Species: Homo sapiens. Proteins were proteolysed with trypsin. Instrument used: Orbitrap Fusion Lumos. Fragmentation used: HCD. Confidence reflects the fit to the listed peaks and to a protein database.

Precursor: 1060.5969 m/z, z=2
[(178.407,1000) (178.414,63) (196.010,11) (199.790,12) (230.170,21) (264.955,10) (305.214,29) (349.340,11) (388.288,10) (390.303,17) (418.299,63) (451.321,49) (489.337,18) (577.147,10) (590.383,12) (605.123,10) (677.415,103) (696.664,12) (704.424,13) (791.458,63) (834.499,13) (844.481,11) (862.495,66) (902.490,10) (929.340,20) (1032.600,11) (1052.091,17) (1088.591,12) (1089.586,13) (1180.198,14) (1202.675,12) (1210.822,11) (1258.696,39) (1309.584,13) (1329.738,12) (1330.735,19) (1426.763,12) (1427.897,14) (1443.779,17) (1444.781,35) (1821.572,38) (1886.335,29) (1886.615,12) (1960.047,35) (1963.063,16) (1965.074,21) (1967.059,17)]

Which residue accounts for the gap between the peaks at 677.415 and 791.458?
With a residue mass of 114.043, asparagine (N) matches the gap of 114.043.

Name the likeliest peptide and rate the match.
[TMTpro]-IATNGTPELQNPEK[TMTpro] (0.99)

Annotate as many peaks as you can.
305.214: intact tag
390.303: a1
418.299: b1
451.321: y1
489.337: b2
590.383: b3
677.415: y3
704.424: b4
791.458: y4
834.499: a6
844.481: b6-H2O
862.495: b6
902.490: y5-NH3
1032.600: y6
1052.091: precursor-NH3(2+)
1088.591: b8
1089.586: b8 M+1
1258.696: y8
1329.738: b10
1330.735: b10 M+1
1426.763: b11-NH3
1443.779: b11

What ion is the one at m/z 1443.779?
At m/z 1443.779: b11, corresponding to the first 11 residues (IATNGTPELQN), charge 1+.

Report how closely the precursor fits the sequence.
The error is +1.0 ppm, given a calculated m/z of 1060.5958.